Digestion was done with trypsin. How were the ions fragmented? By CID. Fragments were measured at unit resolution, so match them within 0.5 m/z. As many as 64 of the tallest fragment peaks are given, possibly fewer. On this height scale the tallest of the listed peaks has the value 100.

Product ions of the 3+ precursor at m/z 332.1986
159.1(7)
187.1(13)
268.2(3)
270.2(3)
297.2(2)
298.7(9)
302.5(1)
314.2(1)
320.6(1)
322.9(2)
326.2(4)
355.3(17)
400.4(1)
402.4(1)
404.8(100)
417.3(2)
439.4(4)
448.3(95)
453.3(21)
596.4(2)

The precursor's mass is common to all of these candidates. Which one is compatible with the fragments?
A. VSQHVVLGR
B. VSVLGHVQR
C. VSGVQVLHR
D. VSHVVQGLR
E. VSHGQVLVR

B, that is, VSVLGHVQR.

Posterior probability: 0.99
Fragment matches: y5 596.4, y5++ 298.7, y6++ 355.3, y7++ 404.8, y8++ 448.3, b2 187.1, y8-H2O++ 439.4, b3-H2O 268.2, a2 159.1, p-H2O+++ 326.2